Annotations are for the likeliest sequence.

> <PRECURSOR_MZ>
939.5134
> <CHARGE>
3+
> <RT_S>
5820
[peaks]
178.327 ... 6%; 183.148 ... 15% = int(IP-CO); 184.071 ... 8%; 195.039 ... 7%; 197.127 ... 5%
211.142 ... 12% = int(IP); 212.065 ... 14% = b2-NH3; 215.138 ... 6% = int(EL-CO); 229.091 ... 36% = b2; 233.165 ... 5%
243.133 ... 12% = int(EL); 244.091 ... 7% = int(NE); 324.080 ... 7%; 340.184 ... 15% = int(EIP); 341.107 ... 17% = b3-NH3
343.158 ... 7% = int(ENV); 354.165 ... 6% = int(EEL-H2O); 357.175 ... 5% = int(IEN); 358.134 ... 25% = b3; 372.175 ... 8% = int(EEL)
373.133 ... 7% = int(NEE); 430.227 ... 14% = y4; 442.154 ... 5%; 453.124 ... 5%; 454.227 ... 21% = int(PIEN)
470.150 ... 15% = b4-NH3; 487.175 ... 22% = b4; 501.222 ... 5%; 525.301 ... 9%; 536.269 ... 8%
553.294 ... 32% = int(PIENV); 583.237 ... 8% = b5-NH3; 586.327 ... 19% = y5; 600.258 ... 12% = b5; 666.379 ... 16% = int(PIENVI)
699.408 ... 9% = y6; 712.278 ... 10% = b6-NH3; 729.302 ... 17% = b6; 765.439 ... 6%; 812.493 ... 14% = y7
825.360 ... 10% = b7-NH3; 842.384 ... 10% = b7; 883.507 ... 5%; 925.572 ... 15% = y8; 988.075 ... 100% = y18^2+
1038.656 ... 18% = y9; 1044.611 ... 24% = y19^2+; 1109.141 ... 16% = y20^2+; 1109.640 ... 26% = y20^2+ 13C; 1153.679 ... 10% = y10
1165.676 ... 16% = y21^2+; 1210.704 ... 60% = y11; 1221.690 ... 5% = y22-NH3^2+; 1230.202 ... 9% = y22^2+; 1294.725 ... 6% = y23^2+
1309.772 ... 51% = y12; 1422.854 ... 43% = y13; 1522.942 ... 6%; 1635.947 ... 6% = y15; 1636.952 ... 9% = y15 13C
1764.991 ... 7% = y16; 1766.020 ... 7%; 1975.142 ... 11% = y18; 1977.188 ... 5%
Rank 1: NNEELEIPIENVIVGDILLIRPGEK, probability 0.99
Calculated mass: 2815.5331 Da
Precursor error: -5.2 ppm
Backbone bonds with an ion: 18 of 24
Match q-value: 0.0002

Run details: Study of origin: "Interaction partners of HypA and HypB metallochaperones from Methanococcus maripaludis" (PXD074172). The sample derives from Methanococcus maripaludis. Sample details: material: Strep-Tactin affinity-purified protein complexes. Protein cleavage by trypsin. Spectra were acquired on Orbitrap Fusion Lumos.